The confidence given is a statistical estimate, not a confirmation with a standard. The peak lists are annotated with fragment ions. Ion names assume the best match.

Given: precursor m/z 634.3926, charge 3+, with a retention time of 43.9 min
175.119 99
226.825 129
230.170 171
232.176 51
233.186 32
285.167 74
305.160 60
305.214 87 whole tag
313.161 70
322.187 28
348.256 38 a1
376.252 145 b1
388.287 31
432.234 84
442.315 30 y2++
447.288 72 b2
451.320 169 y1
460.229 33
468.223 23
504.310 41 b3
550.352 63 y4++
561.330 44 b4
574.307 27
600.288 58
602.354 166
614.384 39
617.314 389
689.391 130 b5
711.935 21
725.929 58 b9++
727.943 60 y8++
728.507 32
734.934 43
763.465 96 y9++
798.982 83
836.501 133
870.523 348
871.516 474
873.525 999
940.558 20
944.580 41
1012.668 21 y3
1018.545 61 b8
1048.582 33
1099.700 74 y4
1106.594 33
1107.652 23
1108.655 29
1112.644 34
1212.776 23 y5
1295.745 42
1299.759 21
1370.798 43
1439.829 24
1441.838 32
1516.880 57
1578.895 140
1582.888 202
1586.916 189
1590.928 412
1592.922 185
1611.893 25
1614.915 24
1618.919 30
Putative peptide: (tmtpro)-AAGGQLSEK(tmtpro)K(tmtpro)
Certainty: 0.99
Modifications: a TMTpro tag on the N-terminus, a TMTpro tag on K9 and a TMTpro tag on K10
Error: -0.2 ppm
Cleavages seen: 9 of 9
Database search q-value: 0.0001
Measured neutral mass: 1900.156 Da
Residues the ladder does not order: none

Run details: For digestion, trypsin was used. The peptides were measured on Orbitrap Fusion Lumos.